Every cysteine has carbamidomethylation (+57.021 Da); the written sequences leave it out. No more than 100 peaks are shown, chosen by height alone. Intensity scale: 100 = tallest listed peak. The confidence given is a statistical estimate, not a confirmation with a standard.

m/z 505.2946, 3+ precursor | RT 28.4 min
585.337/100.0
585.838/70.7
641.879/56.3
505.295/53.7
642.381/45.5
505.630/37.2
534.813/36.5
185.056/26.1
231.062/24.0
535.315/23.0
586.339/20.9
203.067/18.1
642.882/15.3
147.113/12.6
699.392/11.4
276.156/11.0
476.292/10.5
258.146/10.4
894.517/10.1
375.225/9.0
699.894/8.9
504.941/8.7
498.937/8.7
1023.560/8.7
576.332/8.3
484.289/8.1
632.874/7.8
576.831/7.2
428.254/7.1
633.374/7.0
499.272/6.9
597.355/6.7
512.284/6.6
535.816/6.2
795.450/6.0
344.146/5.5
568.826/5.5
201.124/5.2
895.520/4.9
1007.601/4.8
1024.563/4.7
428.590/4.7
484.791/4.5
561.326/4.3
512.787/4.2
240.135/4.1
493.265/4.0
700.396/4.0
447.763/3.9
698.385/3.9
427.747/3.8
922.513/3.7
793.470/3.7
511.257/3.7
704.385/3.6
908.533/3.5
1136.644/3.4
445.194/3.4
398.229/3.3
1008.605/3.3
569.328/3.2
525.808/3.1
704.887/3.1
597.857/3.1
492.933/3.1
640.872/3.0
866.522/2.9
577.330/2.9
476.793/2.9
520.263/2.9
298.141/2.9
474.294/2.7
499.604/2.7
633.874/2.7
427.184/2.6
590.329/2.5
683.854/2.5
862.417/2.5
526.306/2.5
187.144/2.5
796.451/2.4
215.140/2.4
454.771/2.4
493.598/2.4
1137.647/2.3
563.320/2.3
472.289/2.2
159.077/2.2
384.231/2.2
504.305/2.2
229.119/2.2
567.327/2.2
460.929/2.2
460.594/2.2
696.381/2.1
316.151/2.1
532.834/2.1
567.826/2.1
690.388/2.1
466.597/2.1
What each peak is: y1 +K (147.11); y8 (862.42); b8++ (476.29); b9++ +I (532.83); b10++ +E (597.36); b11++ +S (640.87); prec+++ (505.30); b8++ isotope (476.79); prec+++ isotope (505.63); b10++ isotope (597.86)
Candidate sequences:
1) RRILIPSDIESSK 0.90
Modified residues: none; Precursor mass error: -0.3 ppm; Bonds covered: 6 of 12; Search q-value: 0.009; Protein match: NK-tumor recognition protein (NKTR, P30414); Protein positions: 457-469; Organism: Homo sapiens; Residues whose order the peaks leave open: R1-I5, P6-D8
Further peaks fit a co-eluting peptide: DDLTTIRHSVVEK, 3+, precursor 504.94. Ions: b2 (231.06); y2 (276.16); b3 (344.15); y3 (375.23); b4 (445.19); y4 (474.29); y5 (561.33); y6 (698.39)

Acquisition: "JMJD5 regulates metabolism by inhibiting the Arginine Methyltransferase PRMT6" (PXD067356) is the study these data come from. Species in the dataset: Homo sapiens and Mus musculus. The sample: genotype: JMJD5 catalytically dead mutant. The protease here was trypsin. Spectra were acquired by HCD fragmentation; the instrument was Orbitrap Fusion Lumos.